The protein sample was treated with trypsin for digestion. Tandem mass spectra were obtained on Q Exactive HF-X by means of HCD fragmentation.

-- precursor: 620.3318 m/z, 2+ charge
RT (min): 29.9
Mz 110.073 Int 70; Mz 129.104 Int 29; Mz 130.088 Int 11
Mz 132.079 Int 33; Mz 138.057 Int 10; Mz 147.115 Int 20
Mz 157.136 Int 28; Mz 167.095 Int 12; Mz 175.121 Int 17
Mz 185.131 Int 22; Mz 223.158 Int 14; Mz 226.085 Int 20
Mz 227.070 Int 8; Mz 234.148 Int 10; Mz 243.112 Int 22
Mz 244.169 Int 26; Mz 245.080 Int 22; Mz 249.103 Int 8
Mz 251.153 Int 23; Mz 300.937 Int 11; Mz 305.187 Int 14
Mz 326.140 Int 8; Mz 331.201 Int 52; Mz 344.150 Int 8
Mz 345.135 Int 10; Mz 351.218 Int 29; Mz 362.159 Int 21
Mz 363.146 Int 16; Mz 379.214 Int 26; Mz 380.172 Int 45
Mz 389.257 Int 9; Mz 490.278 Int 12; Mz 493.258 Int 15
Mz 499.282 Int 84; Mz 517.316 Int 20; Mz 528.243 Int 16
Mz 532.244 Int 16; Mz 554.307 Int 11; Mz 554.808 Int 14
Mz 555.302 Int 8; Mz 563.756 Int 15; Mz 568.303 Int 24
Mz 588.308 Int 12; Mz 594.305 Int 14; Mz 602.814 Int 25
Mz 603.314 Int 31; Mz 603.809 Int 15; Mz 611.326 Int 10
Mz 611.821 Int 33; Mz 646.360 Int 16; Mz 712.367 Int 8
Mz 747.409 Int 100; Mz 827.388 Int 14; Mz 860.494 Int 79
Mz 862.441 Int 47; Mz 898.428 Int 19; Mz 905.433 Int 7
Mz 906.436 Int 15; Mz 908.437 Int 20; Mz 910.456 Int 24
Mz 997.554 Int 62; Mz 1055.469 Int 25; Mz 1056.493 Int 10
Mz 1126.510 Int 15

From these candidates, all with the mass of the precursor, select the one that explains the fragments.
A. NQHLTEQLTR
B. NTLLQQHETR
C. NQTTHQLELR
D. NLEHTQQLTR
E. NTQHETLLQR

A
b and y ions matched in the spectrum: 12 for A, 1 for B, 5 for C, 3 for D and 2 for E.

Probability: 0.99
What each peak is: 175.121 (y1), 389.257 (y3), 517.316 (y4), 646.360 (y5), 747.409 (y6), 860.494 (y7), 997.554 (y8), 499.282 (y8^2+), 243.112 (b2), 380.172 (b3), 493.258 (b4), 594.305 (b5), 490.278 (y8-H2O^2+), 554.307 (y9-H2O^2+), 226.085 (b2-NH3), 362.159 (b3-H2O), 363.146 (b3-NH3), 611.326 (prec-H2O^2+), 611.821 (prec-NH3^2+), 223.158 (int HL-CO), 251.153 (int HL), 110.073 (imm. H), 554.808 (y9-H2O^2+ iso1)
Another precursor seems to contribute: ALGHPVYGDPSK, 2+, precursor 620.83. Ions: 147.115 (y1), 185.131 (b2), 234.148 (y2), 331.201 (y3), 379.214 (b4), 862.441 (y8), 910.456 (b9)